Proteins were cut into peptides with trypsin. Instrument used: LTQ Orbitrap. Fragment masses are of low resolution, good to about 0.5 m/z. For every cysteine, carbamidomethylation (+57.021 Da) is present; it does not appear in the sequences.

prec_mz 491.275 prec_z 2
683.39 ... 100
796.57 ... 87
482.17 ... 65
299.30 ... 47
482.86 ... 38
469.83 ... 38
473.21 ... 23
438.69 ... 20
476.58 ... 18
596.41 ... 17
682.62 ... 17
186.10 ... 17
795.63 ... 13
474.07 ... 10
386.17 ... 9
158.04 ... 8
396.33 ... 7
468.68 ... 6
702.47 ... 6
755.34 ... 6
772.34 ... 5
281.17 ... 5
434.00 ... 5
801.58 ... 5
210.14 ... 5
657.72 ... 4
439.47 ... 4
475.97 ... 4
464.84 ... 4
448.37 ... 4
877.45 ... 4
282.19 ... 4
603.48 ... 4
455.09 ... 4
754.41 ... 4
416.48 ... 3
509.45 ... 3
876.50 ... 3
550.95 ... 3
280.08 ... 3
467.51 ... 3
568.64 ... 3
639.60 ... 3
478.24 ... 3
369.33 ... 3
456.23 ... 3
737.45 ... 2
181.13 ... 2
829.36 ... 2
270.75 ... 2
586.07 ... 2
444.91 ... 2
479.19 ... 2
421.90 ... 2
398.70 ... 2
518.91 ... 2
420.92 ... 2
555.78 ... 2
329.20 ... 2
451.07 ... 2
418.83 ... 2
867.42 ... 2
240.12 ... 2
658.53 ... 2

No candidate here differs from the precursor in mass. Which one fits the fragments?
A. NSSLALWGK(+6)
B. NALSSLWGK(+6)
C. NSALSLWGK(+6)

B. Number of matched b and y ions: 9 for A, 16 for B and 11 for C.

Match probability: 99%
Peaks accounted for:
| m/z | ion |
|---|---|
| 158.04 | a2 |
| 186.10 | b2 |
| 210.14 | y2 |
| 281.17 | b3-H2O |
| 299.30 | b3 |
| 386.17 | b4 |
| 396.33 | y3 |
| 473.21 | b5 |
| 482.17 | prec-H2O 2+ |
| 596.41 | y5 |
| 683.39 | y6 |
| 754.41 | b7-H2O |
| 755.34 | b7-NH3 |
| 772.34 | b7 |
| 796.57 | y7 |
| 829.36 | b8 |